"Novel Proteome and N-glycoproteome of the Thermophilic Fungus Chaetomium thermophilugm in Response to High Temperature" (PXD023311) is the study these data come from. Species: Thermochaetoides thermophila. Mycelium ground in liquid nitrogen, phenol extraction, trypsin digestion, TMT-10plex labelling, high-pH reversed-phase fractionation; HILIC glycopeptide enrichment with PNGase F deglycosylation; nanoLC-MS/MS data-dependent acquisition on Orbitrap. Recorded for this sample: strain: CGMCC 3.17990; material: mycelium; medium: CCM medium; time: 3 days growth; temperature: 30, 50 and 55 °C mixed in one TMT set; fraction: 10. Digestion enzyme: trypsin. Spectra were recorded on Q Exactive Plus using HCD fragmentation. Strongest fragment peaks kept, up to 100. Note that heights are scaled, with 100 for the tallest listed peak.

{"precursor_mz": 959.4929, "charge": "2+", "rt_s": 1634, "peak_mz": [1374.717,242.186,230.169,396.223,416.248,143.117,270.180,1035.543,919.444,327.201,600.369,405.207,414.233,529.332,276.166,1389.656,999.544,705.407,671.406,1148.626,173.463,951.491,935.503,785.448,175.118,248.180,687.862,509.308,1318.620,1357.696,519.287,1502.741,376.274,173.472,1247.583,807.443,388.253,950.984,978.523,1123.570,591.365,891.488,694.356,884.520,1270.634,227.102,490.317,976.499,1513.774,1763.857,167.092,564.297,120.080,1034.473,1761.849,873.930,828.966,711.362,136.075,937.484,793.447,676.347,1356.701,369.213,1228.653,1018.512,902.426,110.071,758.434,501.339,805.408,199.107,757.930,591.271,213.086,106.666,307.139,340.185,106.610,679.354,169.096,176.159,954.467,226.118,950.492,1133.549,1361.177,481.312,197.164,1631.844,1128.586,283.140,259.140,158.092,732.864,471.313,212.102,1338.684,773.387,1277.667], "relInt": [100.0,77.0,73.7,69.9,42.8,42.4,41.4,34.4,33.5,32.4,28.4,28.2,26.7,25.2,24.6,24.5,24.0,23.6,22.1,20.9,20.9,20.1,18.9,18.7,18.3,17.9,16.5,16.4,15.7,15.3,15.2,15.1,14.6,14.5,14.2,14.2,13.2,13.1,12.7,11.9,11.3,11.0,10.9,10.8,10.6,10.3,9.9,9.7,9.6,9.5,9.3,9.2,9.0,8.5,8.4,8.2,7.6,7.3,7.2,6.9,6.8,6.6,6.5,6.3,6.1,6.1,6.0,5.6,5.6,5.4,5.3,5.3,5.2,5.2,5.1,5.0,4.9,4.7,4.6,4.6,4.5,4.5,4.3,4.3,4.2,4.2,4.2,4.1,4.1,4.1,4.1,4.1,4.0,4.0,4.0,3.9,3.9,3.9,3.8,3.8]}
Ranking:
  [+229.1629]-WLAANVN[+0.9840]QTVADETR, firm, 99%
Intensity explained: 35%
Bonds covered: 12 of 14
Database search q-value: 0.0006
Taxon: Chaetomium thermophilum
Order not shown by the fragments: Q8-T9, A11-D12
Peak labels:
175.118,y1+
276.166,y2+
405.207,y3+
591.271,y5+
919.444,y8+
1034.473,y9+
1133.549,y10+
1247.583,y11+
1318.620,y12+
1389.656,y13+
1502.741,y14+
416.248,b1+
529.332,b2+
600.369,b3+
671.406,b4+
785.448,b5+
884.520,b6+
999.544,b7+
1228.653,b9+
1513.774,b12+
158.092,y1-NH3+
259.140,y2-NH3+
902.426,y8-NH3+
388.253,a1+
501.339,a2+
950.492,precursor-H2O++
950.984,precursor-NH3++
230.169,cleaved tag
951.491,precursor-NH3++ isotope